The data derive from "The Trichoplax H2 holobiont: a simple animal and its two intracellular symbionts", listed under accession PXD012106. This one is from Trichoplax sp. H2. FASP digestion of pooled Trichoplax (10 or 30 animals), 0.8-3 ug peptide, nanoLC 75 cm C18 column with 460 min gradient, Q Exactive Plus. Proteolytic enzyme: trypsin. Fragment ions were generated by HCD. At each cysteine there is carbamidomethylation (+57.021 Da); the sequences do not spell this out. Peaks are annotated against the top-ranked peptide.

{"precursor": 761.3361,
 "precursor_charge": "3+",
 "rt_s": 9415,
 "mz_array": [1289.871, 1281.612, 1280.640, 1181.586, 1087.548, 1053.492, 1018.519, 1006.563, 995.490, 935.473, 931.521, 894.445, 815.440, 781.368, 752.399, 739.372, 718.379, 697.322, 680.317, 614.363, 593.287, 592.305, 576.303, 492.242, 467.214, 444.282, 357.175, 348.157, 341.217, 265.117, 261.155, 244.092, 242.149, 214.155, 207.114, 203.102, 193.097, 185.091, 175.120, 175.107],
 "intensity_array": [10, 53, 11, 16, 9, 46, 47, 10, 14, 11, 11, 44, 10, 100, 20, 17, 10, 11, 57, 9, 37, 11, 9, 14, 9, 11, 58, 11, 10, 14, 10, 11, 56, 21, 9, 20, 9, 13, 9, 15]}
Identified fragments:
m/z 492.242: y5
m/z 593.287: y6 +T
m/z 680.317: y7 +S
m/z 781.368: y8 +T
m/z 894.445: y9 +L
m/z 995.490: y10 +T
m/z 203.102: b2 +TT
m/z 467.214: b4 +YT
m/z 185.091: b2-H2O
m/z 348.157: b3-H2O
m/z 175.107: a2
First choice: TTYTFEGDDEQTLTSTSNGSK [90%]
Mods: none
Molecular formula: C94H144N24O42
From protein: Uncharacterized protein (TRIADDRAFT_59086, B3S4H4)
Location: 85-105
Observed mass: 2280.986 Da
Order taken from the database: Y3-T4, F5-Q11, S17-K21
Probably co-isolated: LQDIGQEFGTTTGR, 2+, precursor 761.88. Ions: y1 175.120, b2 242.149, b3 357.175, y6 592.305, y7 739.372, y10 1053.492, y12 1281.612